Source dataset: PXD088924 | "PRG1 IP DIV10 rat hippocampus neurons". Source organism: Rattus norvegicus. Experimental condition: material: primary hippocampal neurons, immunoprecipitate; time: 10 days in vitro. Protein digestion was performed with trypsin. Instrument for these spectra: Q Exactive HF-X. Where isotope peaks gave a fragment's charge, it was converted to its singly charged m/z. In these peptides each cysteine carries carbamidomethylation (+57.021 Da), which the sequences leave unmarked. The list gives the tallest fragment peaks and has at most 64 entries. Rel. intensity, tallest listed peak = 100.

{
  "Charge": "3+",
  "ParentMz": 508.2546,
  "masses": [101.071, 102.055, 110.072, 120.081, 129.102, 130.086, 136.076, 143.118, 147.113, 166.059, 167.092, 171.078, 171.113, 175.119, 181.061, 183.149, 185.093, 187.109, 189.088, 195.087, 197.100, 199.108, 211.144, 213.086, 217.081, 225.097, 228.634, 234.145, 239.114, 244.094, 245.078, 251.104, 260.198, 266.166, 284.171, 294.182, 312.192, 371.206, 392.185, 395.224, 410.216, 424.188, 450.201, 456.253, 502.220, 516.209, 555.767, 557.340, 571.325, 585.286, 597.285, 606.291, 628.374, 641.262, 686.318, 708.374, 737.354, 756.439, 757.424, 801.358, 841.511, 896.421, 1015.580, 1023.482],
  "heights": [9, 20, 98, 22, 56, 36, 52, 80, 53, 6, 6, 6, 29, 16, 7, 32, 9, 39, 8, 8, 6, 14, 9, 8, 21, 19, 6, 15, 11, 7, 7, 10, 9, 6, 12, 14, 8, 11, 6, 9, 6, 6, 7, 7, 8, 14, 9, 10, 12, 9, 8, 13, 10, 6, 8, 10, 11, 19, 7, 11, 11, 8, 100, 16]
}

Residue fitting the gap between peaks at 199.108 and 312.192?
Difference 113.084, in line with leucine or isoleucine (L/I) (residue mass 113.084).

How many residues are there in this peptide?
Number of residues: 14.

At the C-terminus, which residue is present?
Lysine (K)

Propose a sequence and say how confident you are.
TPLTSADEHSIHSK
Confidence: very high, 99%

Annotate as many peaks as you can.
102.055 imm E
110.072 imm H
129.102 y1-H2O
130.086 y1-NH3
147.113 y1
171.113 a2
199.108 b2
234.145 y2
294.182 b3-H2O
312.192 b3
371.206 y3
395.224 b4-H2O
410.216 y7-H2O^2
555.767 y10^2
571.325 y5
585.286 int(PLTSAD)
597.285 y11-H2O^2
606.291 y11^2
708.374 y6
1023.482 y9

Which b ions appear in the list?
b2 and b3.

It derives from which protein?
Centrosomal protein 170 (Cep170, A0A0G2K315), residues 1106 to 1119.

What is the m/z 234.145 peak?
What appears at m/z 234.145 is y2, namely the last 2 residues (SK), charge 1+.